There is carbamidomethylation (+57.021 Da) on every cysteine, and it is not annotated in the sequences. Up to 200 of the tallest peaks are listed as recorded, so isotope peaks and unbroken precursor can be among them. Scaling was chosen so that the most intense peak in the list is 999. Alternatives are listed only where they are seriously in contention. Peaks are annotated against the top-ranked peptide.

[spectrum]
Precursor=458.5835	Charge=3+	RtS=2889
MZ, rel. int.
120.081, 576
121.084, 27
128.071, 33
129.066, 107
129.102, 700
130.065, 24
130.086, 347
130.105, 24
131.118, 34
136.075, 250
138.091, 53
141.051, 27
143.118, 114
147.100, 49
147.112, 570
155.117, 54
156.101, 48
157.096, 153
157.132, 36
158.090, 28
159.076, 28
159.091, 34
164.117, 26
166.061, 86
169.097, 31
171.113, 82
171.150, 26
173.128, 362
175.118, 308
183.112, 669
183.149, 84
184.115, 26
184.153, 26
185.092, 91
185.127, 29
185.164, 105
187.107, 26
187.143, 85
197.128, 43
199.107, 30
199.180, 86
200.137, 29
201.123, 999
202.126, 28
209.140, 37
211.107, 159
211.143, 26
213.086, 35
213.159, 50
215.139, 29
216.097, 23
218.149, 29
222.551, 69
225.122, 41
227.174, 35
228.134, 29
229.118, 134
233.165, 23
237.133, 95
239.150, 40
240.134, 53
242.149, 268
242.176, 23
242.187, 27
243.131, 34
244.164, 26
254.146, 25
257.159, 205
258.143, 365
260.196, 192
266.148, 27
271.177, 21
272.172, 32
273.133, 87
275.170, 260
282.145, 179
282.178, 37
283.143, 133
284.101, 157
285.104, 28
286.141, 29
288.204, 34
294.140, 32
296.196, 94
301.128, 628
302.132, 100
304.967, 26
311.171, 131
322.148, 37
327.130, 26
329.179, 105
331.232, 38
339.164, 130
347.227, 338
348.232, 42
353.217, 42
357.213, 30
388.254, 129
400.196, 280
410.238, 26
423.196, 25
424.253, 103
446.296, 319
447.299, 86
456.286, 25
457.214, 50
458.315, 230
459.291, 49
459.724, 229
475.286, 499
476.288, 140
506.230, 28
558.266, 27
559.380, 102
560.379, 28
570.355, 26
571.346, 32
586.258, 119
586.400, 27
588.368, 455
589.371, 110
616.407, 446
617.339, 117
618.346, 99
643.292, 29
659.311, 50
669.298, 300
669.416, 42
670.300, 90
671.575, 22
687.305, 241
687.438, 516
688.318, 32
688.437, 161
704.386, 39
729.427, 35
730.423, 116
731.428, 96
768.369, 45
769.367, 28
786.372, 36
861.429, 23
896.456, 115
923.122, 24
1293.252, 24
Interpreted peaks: y1 = 147.112, y2 = 275.170, y2²⁺ = 138.091, y3 = 388.254, y4 = 475.286, y5 = 588.368, y6 = 687.438, b2 = 301.128, b3 = 400.196, b5 = 586.258, b6 = 687.305, b7 = 786.372, y1-H2O = 129.102, y1-NH3 = 130.086, y2-H2O = 257.159, y2-NH3 = 258.143, y5-H2O = 570.355, y5-NH3 = 571.346, b6-H2O = 669.298, b7-H2O = 768.369, a2 = 273.133, a5 = 558.266, a6 = 659.311, internal VGE = 286.141, internal SLQ-H2O = 311.171, internal SLQ = 329.179, internal HVGE = 423.196, imm(Y) = 136.075, y1-H2O iso1 = 130.105, b2 iso1 = 302.132, y4 iso1 = 476.288, y5 iso1 = 589.371, b6-H2O iso1 = 670.300, y6 iso1 = 688.437, b7-H2O iso1 = 769.367
Peptide candidates: {"YHVGETVLSLQK": 0.99}
Modified residues: none
Elemental formula: C62H100N16O19
Mass error: -4.6 ppm
Intensity explained: 41%
Bonds covered: 9 of 11
From protein: Splicing factor 3B subunit 3 (Sf3b3, Q921M3)
Location: 1095-1106
Organism: Mus musculus
Precursor neutral mass: 1372.729 Da
Peptide ends: one end was not made by the enzyme

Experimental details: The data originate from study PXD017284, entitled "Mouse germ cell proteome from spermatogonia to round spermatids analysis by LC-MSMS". This sample is of Mus musculus origin. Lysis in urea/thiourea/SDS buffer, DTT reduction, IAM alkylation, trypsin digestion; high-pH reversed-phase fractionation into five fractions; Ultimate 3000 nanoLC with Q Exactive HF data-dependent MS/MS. The sample: material: male germ cells; fraction: fraction 3. Cleavage enzyme: trypsin. Acquired on Q Exactive HF with HCD.